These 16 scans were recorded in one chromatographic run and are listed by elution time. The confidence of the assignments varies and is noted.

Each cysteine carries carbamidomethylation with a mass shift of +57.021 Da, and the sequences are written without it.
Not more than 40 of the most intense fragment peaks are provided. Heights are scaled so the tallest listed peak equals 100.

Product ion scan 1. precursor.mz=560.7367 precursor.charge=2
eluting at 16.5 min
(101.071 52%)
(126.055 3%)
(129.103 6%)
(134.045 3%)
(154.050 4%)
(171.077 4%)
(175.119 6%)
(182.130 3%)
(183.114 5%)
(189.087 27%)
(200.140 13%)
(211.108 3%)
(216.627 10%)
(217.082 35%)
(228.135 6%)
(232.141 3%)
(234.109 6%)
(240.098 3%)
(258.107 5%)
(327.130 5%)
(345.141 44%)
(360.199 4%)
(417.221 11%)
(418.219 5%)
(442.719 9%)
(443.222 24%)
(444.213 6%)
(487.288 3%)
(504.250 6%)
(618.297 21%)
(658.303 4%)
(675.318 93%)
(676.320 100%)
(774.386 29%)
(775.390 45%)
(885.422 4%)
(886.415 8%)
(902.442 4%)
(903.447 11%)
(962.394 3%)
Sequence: ASDSEEPEEK
Probability: 0.60
Peak labels: y1-H2O at 129.10, y8 at 962.39

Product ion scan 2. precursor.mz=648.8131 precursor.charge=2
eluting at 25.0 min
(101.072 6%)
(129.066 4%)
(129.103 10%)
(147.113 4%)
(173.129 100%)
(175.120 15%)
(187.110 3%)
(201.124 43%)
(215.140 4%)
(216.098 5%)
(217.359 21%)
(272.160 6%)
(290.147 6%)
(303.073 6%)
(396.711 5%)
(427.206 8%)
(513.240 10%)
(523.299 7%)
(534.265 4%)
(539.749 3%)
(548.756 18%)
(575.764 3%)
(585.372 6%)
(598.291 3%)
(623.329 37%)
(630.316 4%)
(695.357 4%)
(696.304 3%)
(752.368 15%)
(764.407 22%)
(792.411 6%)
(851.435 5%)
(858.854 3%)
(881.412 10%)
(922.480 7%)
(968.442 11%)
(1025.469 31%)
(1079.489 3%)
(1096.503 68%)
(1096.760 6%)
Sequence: TVAGSEEPVHDR
Probability: 0.99
Mods: none | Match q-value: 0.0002 | Species: Homo sapiens
Peak labels: a2 at 173.13, y10 at 1096.50, b2 at 201.12, y5 at 623.33, y9 at 1025.47, y10 2+ at 548.76, y1 at 175.12, y6 at 752.37, y8 at 968.44, y7 at 881.41, y9 2+ at 513.24, y3 at 427.21, internal AG-CO at 101.07, y2 at 290.15, b3 at 272.16, internal AGS at 216.10, internal AG at 129.07, y10-H2O 2+ at 539.75, y11 2+ at 598.29

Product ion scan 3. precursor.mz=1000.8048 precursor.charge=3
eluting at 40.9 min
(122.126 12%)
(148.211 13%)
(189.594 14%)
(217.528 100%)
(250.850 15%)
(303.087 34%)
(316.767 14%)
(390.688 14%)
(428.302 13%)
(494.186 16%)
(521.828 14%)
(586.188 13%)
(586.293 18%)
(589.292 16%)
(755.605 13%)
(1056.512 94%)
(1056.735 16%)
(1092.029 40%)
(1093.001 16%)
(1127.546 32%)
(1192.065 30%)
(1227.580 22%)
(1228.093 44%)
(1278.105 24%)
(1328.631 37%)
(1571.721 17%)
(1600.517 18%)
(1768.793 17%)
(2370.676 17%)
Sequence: GEGTTTAEAAPATGSKPDEPGKAGETPSEEK
Probability: 0.90
Mods: none | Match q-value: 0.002 | Species: Homo sapiens
Peak labels: y21 2+ at 1056.51, y22 2+ at 1092.03, y27 2+ at 1328.63, y23 2+ at 1127.55, y24 2+ at 1192.07, y26 2+ at 1278.11, y25 2+ at 1227.58, y5 at 589.29

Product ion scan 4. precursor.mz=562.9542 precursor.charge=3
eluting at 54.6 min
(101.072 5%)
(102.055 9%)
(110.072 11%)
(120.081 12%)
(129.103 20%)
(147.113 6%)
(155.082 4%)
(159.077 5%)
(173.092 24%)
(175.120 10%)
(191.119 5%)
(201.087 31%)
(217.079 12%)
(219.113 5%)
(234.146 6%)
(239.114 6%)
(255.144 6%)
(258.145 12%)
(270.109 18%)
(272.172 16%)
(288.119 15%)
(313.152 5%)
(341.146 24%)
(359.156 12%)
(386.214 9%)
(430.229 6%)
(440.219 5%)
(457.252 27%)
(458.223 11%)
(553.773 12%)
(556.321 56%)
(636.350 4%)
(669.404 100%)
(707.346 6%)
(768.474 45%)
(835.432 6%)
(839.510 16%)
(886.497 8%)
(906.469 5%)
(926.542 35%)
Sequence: KQQGLEENHELFSK
Probability: 0.60
Peak labels: y1-H2O at 129.10, b2-H2O 2+ at 120.08, immonium H at 110.07, immonium E at 102.06, y12-NH3 2+ at 707.35, y1 at 147.11, y2 at 234.15, immonium Q at 101.07
Another precursor seems to contribute: AESAVIVANPR/2 at m/z 563.82, with y1 at 175.12, b2 at 201.09, y2 at 272.17, b3 at 288.12, b4 at 359.16, y3 at 386.21, y4 at 457.25, b5 at 458.22, y5 at 556.32, y6 at 669.40, y7 at 768.47, y8 at 839.51, y9 at 926.54

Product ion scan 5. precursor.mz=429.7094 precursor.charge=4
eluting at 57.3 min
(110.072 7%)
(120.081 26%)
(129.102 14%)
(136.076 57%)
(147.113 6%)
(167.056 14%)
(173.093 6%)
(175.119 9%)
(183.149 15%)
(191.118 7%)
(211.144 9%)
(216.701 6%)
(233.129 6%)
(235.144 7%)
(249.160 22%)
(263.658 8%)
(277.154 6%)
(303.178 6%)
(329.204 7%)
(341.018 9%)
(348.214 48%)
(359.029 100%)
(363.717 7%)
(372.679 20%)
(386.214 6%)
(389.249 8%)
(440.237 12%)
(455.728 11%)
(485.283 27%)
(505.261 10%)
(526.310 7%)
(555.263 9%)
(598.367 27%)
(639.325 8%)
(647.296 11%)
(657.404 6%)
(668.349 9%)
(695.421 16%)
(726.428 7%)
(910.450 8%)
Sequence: DNNKDCSGVSLHLTR
Probability: 0.90
Mods: only the fixed ones | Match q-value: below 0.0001 | Species: Homo sapiens
Peak labels: y9 2+ at 485.28, y1 at 175.12, y3 at 389.25, y4 2+ at 263.66, y4 at 526.31, y6 at 726.43, immonium H at 110.07, y6 2+ at 363.72
Another precursor seems to contribute: LYVNQLDHGAR/3 at m/z 429.23, with b2 at 277.15, y3 at 303.18, y4 at 440.24, y5 at 555.26, y6 at 668.35, y8 at 910.45

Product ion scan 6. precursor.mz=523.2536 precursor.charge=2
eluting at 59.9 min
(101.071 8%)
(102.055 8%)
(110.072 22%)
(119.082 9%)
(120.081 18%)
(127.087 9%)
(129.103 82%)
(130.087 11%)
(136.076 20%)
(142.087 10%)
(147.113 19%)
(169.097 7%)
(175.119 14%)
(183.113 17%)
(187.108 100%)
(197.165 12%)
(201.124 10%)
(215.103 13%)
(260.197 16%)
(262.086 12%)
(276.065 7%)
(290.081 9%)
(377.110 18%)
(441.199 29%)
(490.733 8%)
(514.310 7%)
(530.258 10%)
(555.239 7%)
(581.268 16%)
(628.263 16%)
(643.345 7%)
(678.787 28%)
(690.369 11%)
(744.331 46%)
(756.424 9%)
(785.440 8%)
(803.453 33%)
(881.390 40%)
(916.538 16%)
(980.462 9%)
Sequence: CEILPEER
Probability: 0.90
Mods: only the fixed ones | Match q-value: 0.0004 | Species: Homo sapiens
Peak labels: y1 at 175.12, a2 at 262.09, y4 at 530.26, y6 at 756.42, b2 at 290.08, immonium E at 102.06, y5 at 643.35
Another precursor seems to contribute: KLLEATELK/2 at m/z 522.82, with y1 at 147.11, y2 at 260.20, y6 at 690.37, b7 at 785.44, y7 at 803.45, y8 at 916.54

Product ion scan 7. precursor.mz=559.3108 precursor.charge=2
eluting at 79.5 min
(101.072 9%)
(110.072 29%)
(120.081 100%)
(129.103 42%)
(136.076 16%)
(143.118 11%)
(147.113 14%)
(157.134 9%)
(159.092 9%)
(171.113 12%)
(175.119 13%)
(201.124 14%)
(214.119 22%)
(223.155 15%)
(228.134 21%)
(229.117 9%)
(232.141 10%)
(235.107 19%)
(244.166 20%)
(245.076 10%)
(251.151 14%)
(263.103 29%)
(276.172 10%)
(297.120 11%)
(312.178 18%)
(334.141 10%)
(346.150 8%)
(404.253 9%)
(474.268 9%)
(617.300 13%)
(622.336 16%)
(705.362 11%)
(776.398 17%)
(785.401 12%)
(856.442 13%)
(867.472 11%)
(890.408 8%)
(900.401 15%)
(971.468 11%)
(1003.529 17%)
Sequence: HLVDLLDHR
Probability: 0.90
Mods: none | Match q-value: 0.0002 | Species: Homo sapiens
Peak labels: immonium H at 110.07, y2 at 312.18, a2 at 223.16, b2 at 251.15, y1 at 175.12, y7 at 867.47

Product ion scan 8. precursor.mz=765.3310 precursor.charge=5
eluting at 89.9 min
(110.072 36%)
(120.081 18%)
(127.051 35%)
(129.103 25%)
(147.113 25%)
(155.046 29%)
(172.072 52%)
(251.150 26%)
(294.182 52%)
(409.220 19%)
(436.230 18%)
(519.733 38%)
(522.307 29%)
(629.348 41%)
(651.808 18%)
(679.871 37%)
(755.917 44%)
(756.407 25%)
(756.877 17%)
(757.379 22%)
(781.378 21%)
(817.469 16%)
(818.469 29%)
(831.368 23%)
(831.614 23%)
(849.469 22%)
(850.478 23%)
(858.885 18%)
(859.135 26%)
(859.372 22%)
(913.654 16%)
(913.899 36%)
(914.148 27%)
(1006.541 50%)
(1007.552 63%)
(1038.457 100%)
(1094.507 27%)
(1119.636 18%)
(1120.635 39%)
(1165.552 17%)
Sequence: GNSDQDSFLHENSLHQEESQKENMPCGETAEFK
Probability: 0.60
Peak labels: y9 at 1038.46, b2 at 172.07, y2 at 294.18, y9 2+ at 519.73, immonium H at 110.07, b2-NH3 at 155.05, y1-H2O at 129.10, y1 at 147.11, y7 at 781.38, immonium F at 120.08

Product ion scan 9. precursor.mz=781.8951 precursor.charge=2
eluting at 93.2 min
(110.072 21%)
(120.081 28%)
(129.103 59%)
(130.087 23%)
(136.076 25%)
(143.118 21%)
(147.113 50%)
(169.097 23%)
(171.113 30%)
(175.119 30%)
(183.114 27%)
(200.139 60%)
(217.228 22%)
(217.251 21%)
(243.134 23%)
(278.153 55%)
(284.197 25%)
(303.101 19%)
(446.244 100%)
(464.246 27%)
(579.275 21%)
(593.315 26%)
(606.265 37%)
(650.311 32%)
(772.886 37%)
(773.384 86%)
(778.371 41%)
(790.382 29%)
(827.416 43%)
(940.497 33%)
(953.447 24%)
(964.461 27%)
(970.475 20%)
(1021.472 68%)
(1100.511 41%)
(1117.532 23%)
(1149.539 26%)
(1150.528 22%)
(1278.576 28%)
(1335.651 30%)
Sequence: QVSNGHIAYFPAMK
Probability: 0.99
Mods: none | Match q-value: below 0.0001 | Species: Homo sapiens
Peak labels: y4 at 446.24, p-NH3 2+ at 773.38, a2 at 200.14, y1-H2O at 129.10, y2 at 278.15, y1 at 147.11, y7 at 827.42, b10-NH3 at 1100.51, b6-NH3 at 606.27, p-H2O 2+ at 772.89, y8 at 940.50, y12 at 1335.65, b8-NH3 at 790.38, immonium F at 120.08, y5 at 593.32, immonium Y at 136.08, b9-NH3 at 953.45, y1-NH3 at 130.09, internal PA at 169.10, immonium H at 110.07, b9 at 970.48

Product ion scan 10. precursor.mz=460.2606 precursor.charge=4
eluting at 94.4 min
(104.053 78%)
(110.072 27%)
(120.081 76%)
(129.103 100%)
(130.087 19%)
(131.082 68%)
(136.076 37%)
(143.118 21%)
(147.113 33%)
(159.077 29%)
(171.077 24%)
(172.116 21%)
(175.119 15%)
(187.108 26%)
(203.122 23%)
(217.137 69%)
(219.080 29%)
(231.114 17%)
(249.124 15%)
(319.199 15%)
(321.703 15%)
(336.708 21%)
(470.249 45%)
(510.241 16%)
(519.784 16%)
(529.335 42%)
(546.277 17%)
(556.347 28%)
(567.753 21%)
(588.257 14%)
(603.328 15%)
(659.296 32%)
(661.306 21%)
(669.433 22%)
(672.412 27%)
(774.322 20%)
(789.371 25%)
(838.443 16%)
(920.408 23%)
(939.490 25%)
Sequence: SAGIKVIMVTGDHPITAK
Probability: 0.99
Mods: none | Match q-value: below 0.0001
Peak labels: y1-H2O at 129.10, immonium M at 104.05, a2 at 131.08, y9 2+ at 470.25, y5 at 529.34, y1 at 147.11, b2 at 159.08, b6 at 556.35, immonium H at 110.07, y9 at 939.49, b7 at 669.43, y1-NH3 at 130.09, y10 2+ at 519.78, y8 at 838.44, y3 at 319.20

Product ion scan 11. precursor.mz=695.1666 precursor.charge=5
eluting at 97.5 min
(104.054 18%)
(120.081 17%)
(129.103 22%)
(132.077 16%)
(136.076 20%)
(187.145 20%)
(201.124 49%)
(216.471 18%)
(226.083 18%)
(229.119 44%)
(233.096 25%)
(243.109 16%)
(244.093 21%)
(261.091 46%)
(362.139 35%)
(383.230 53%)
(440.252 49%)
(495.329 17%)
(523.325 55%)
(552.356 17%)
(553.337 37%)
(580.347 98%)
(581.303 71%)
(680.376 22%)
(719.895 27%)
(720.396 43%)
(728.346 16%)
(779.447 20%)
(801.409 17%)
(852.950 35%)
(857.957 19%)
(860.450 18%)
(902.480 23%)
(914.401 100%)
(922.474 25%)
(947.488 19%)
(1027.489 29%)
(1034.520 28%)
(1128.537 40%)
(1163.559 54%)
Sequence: NQGSMVSEPVKNQGLVVSGPVKDQDVVVPEHAK
Probability: 0.60
Peak labels: y5 at 581.30, internal PVKD at 440.25, y2-NH3 at 201.12, y16 2+ at 852.95, y17 2+ at 902.48, y1-H2O at 129.10, y6 at 680.38, y7 at 779.45, b19-H2O 2+ at 947.49, immonium M at 104.05, b2-NH3 at 226.08, b2 at 243.11
Another precursor seems to contribute: METLGENEYFR/2 at m/z 694.81, with b2 at 261.09, b3 at 362.14, y7 at 914.40, y8 at 1027.49, y9 at 1128.54

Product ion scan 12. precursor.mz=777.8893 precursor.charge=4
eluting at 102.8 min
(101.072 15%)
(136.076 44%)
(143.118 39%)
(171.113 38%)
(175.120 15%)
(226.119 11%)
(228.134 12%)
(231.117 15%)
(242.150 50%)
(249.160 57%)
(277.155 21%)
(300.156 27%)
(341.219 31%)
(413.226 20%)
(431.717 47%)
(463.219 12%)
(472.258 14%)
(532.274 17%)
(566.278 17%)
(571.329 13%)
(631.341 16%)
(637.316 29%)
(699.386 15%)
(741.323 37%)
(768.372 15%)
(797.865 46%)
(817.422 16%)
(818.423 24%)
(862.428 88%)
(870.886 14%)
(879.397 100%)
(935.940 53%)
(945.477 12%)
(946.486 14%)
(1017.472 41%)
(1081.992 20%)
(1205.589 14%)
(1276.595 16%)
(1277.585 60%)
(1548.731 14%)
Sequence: IQVMVQPSEDIVRPENGPEQPQAGSSTSK
Probability: 0.90
Mods: none | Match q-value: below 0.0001 | Species: Homo sapiens
Peak labels: y9 at 862.43, b2 at 242.15, y9 2+ at 431.72, b3 at 341.22, y7 at 637.32, y6 at 566.28, immonium Q at 101.07, b6 at 699.39, b4 at 472.26, y23 2+ at 1205.59, b5 at 571.33
Another precursor seems to contribute: LYSDEQWVEVER/2 at m/z 776.87, with y1 at 175.12, b2 at 277.16, y4 at 532.27, y5 at 631.34, y6 at 817.42, y7 at 945.48

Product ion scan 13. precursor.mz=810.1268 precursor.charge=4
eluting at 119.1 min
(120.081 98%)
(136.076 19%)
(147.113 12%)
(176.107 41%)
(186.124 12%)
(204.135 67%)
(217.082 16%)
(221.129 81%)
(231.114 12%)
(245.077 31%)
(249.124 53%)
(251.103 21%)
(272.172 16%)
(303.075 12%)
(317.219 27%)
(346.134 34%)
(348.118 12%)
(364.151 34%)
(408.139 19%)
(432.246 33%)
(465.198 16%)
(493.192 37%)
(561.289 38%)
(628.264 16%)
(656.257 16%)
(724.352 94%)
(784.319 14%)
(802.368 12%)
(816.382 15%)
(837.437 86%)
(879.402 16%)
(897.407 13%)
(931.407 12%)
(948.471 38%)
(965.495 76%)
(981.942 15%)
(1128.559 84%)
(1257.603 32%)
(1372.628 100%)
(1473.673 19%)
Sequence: DYSLQIQNVDVTDDGPYTCSVQTQHTPR
Probability: 0.60
Peak labels: b11-H2O at 1257.60, a2 at 251.10, b13-H2O at 1473.67, immonium Y at 136.08, y2 at 272.17, y17 2+ at 981.94, y14 2+ at 816.38, b3-H2O at 348.12, y16 2+ at 931.41
Another precursor seems to contribute: FTDEYQLYEDIGK/2 at m/z 810.88, with y1 at 147.11, y2 at 204.14, b2 at 249.12, y3 at 317.22, b3 at 364.15, y4 at 432.25, b4 at 493.19, y5 at 561.29, b5 at 656.26, y6 at 724.35, b6 at 784.32, y7 at 837.44, y8 at 965.50, y9 at 1128.56, y11 at 1372.63

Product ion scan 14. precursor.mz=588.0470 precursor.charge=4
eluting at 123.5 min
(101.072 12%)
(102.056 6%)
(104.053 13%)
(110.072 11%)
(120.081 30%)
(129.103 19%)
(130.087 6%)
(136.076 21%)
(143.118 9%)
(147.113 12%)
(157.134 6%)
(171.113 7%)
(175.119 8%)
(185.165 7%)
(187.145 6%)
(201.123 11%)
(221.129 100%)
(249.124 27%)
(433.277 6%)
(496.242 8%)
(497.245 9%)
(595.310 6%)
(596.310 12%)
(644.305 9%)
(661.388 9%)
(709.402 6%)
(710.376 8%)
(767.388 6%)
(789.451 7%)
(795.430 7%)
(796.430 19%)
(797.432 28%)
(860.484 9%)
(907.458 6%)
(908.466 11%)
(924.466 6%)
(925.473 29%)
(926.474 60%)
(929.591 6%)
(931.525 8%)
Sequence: KHELMQYDLEMAAQDLASKK
Probability: 0.90
Mods: none | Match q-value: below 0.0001 | Species: Homo sapiens
Peak labels: immonium Y at 136.08, y1-H2O at 129.10, immonium M at 104.05, immonium Q at 101.07, y1 at 147.11, y11 2+ at 596.31, immonium H at 110.07, b10 2+ at 644.31, y8 at 860.48, y6 at 661.39, y9 at 931.53, y7 at 789.45, y1-NH3 at 130.09, immonium E at 102.06, y4 at 433.28, b6 at 767.39
Another precursor seems to contribute: TFESLVDFSK/2 at m/z 586.80, with b2 at 249.12, y4 at 496.24, y5 at 595.31, y7 at 795.43, y8 at 924.47

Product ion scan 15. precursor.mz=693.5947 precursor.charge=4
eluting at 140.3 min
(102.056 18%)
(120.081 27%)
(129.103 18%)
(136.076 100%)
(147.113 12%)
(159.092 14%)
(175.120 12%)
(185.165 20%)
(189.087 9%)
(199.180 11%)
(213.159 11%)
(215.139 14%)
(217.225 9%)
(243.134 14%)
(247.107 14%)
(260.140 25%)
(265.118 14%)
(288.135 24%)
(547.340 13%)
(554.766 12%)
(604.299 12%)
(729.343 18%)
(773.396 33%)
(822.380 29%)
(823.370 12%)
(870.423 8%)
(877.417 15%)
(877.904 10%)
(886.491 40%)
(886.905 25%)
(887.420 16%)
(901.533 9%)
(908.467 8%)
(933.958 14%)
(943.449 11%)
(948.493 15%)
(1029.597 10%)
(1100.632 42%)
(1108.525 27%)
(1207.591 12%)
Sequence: KVTSLDELLEGESYVCASNEPFRK
Probability: 0.90
Mods: only the fixed ones | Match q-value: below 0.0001 | Species: Homo sapiens
Peak labels: immonium Y at 136.08, b8 at 886.49, y14 2+ at 822.38, immonium F at 120.08, y9 at 1108.53, y15 2+ at 886.91, y1-H2O at 129.10, immonium E at 102.06, y12 2+ at 729.34, y8 at 948.49, internal EL at 243.13, internal EL-CO at 215.14, y4 at 547.34, y9 2+ at 554.77, y10 2+ at 604.30, y10 at 1207.59, y1 at 147.11, y16 2+ at 943.45, y15-H2O 2+ at 877.90, internal TS at 189.09

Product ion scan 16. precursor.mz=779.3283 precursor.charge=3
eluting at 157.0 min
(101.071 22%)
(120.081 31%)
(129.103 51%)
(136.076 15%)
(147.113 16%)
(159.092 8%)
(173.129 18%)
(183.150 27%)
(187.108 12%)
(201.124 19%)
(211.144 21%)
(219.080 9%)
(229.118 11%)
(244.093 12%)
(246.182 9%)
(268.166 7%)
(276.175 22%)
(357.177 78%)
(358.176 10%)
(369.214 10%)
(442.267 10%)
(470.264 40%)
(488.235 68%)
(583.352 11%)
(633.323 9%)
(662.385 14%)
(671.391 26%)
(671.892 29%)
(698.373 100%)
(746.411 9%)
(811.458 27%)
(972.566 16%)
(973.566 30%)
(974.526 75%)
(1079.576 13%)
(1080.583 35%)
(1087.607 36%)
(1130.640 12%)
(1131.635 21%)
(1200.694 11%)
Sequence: DMEYFFGENWEEQVQCPK
Probability: 0.60
Peak labels: y1-H2O at 129.10, immonium F at 120.08, immonium Q at 101.07, y1 at 147.11, immonium Y at 136.08, a2 at 219.08, immonium W at 159.09

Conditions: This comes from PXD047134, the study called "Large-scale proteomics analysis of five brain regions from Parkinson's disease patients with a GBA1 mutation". Species of origin: Homo sapiens. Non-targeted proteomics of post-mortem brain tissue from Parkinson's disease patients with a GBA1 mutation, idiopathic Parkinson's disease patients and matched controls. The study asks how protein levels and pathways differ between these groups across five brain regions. Proteolysis: trypsin. MS instrument: Q Exactive HF | fragmentation: HCD.